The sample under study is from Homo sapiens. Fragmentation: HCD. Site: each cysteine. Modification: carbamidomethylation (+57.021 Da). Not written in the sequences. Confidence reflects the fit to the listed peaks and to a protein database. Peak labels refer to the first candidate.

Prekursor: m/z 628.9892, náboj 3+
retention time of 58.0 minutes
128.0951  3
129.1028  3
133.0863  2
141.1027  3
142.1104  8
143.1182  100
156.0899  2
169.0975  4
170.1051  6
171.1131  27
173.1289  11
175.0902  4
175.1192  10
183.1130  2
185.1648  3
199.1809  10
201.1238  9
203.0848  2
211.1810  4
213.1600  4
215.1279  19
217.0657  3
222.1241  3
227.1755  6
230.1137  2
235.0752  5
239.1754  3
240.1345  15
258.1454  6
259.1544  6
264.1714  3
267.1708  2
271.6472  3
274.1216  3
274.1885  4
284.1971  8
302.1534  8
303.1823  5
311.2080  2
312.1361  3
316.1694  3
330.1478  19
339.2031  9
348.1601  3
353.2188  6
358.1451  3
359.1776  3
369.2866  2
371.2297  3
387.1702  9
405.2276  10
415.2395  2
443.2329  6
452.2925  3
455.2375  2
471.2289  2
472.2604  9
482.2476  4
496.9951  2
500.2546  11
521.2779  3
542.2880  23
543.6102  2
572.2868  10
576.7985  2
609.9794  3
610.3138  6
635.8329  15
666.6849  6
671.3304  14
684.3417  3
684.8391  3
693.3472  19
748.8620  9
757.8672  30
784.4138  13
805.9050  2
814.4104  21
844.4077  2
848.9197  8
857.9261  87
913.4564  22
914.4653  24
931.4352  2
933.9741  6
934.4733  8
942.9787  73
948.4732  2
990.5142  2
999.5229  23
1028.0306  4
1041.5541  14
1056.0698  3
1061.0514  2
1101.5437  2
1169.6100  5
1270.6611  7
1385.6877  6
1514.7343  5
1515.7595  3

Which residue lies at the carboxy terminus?
Arginine, symbol R.

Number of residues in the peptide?
The peptide has 16 residues.

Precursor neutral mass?
Result 1883.946 Da; calc: (m/z − 1.00728) × 3.

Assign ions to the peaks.
143.12 a2 | 857.93 y14 2+ | 942.98 precursor 2+ | 757.87 y12 2+ | 171.11 b2 | 914.47 y15 2+ | 542.29 y4 | 913.46 y7 | 814.41 y13 2+ | 693.35 y11 2+ | 240.13 b3-H2O | 635.83 y10 2+ | 1041.55 y8 | 671.33 y5 | 784.41 y6 | 173.13 IS-CO internal | 175.12 y1 | 405.23 y3 | 572.29 y14 3+ | 201.12 IS internal | 748.86 y12-H2O 2+ | 848.92 y14-H2O 2+ | 1270.66 y10 | 258.15 b3 | 353.22 b4-H2O | 1385.69 y11 | 610.31 y15 3+ M+1 | 1514.73 y12 | 1169.61 y9 | 274.19 y2 | 271.65 y4 2+ | 684.84 y11-NH3 2+ | 609.98 y15 3+ | 521.28 y8 2+ | 371.23 b4 | 684.34 y11-H2O 2+ | 576.80 y9-NH3 2+ | 805.91 y13-NH3 2+ | 844.41 b8 | 183.11 IS-H2O internal | 230.11 TQ internal | 1101.54 b10

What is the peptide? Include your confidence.
GISLEDTQKELEHMVR (near certain)